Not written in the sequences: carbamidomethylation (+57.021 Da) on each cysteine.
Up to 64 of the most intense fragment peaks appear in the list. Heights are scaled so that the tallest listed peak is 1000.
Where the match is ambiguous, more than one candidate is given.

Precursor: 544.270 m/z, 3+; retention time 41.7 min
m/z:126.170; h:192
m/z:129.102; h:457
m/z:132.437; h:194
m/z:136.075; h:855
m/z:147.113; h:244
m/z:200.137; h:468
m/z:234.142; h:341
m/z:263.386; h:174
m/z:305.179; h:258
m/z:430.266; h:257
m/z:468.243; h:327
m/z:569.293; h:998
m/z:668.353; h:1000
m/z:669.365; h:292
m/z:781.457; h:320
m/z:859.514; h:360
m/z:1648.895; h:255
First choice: YNGEIDSALVTYASK (99%)
Modified residues: none
Calculated monoisotopic mass: 1629.7886 Da
Intensity explained: 69%
Cleavages seen: 7 of 14
Protein's organism: Caenorhabditis elegans
Neutral mass: 1629.788 Da
Order taken from the database: Y1-A8
Peak labels:
m/z:126.170; h:192; id:?
m/z:129.102; h:457; id:y1-H2O
m/z:132.437; h:194; id:?
m/z:136.075; h:855; id:imm Y
m/z:147.113; h:244; id:y1
m/z:200.137; h:468; id:?
m/z:234.142; h:341; id:y2
m/z:263.386; h:174; id:?
m/z:305.179; h:258; id:y3
m/z:430.266; h:257; id:?
m/z:468.243; h:327; id:y4
m/z:569.293; h:998; id:y5
m/z:668.353; h:1000; id:y6
m/z:669.365; h:292; id:?
m/z:781.457; h:320; id:y7
m/z:859.514; h:360; id:?
m/z:1648.895; h:255; id:?

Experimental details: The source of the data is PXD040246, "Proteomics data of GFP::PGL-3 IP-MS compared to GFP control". Sampled organism(s): Caenorhabditis elegans. Sample details: material: embryos; treatment: heat stress (26 °C); extract: GFP-Trap immunoprecipitation. Cleavage enzyme: trypsin. The fragmentation method was HCD, and the measurements were made on Orbitrap Exploris 480.